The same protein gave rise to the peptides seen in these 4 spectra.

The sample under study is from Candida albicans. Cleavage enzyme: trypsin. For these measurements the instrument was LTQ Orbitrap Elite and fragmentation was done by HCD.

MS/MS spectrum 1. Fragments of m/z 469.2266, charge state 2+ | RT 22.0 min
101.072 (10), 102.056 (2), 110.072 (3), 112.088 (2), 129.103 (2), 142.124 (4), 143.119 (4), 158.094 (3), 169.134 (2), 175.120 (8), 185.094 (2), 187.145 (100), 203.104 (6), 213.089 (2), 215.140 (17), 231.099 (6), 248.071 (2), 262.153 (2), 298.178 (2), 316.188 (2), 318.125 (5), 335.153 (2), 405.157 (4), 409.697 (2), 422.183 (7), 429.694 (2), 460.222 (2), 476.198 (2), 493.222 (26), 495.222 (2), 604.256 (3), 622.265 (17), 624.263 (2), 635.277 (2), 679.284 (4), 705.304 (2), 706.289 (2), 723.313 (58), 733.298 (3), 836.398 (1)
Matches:
* TLTEASC[Carbamidomethyl]R, probability 99%
Fragment matches:
175.120 y1
335.153 y2
422.183 y3
493.222 y4
622.265 y5
723.313 y6
836.398 y7
215.140 b2
316.188 b3
158.094 y1-NH3
318.125 y2-NH3
405.157 y3-NH3
476.198 y4-NH3
604.256 y5-H2O
705.304 y6-H2O
706.289 y6-NH3
409.697 y7-H2O^2
298.178 b3-H2O
187.145 a2
460.222 p-H2O^2
203.104 internal TE-CO
213.089 internal TE-H2O
231.099 internal TE
248.071 internal SC[Carbamidomethyl]
102.056 immonium E
112.088 immonium R-NH3

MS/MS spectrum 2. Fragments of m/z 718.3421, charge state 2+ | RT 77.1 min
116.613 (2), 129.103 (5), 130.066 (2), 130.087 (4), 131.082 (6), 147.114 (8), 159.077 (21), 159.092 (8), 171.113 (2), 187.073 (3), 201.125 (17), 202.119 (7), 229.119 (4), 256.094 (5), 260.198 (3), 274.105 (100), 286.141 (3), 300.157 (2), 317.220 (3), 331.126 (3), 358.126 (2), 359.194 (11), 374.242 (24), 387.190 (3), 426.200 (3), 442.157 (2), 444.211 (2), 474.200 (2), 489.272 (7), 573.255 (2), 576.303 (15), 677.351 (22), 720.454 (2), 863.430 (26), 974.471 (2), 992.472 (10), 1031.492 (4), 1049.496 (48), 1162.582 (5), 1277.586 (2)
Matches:
* TGDIGEWTSDGGLK, probability 99%
Fragment matches:
147.114 y1
260.198 y2
317.220 y3
374.242 y4
489.272 y5
576.303 y6
677.351 y7
863.430 y8
992.472 y9
1049.496 y10
1162.582 y11
159.077 b2
274.105 b3
387.190 b4
444.211 b5
573.255 b6
129.103 y1-H2O
130.087 y1-NH3
974.471 y9-H2O
1031.492 y10-H2O
256.094 b3-H2O
426.200 b5-H2O
131.082 a2
359.194 a4
171.113 internal IG
187.073 internal GE
201.125 internal DI-CO
229.119 internal DI
286.141 internal GDI
300.157 internal IGE
474.200 internal GEWT
159.092 immonium W

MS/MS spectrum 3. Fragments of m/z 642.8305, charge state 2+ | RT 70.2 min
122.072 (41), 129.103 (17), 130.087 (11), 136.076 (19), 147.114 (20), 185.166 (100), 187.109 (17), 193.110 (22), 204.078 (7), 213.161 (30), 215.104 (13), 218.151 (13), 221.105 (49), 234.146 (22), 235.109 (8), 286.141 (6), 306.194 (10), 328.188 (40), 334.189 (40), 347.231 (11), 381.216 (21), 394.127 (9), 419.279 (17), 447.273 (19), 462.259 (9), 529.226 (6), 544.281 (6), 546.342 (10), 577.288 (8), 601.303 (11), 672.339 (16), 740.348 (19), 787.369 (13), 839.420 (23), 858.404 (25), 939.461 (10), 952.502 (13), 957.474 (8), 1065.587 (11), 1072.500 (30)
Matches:
* LVDVADAGYYAK, probability 99%
Fragment matches:
147.114 y1
218.151 y2
381.216 y3
544.281 y4
601.303 y5
672.339 y6
787.369 y7
858.404 y8
957.474 y9
1072.500 y10
213.161 b2
328.188 b3
129.103 y1-H2O
130.087 y1-NH3
939.461 y9-H2O
577.288 y11-H2O^2
185.166 a2
187.109 internal VD-CO
215.104 internal VD
235.109 internal YA
286.141 internal DVA
136.076 immonium Y

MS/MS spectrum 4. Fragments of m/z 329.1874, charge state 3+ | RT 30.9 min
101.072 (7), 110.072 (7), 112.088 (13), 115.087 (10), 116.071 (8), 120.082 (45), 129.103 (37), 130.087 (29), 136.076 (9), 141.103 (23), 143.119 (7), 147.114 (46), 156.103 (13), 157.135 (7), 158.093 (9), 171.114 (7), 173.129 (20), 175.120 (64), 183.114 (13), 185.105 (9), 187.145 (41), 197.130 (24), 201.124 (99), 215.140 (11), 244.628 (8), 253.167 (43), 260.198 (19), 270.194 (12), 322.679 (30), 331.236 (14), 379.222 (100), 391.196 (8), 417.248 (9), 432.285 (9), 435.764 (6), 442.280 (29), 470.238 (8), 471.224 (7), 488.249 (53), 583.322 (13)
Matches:
* DLIRPTDR, probability 99%
Fragment matches:
175.120 y1
391.196 y3
488.249 y4
244.628 y4^2
322.679 y5^2
379.222 y6^2
435.764 y7^2
158.093 y1-NH3
470.238 y4-H2O
471.224 y4-NH3
201.124 a2
270.194 internal IR
112.088 immonium R-NH3

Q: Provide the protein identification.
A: Long-chain fatty acid-CoA ligase (FAA4, A0A1D8PU56).

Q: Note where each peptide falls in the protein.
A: DLIRPTDR (299-306), TLTEASCR (339-346), LVDVADAGYYAK (487-498), TGDIGEWTSDGGLK (534-547).

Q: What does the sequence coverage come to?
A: 42 of its 696 residues (6%).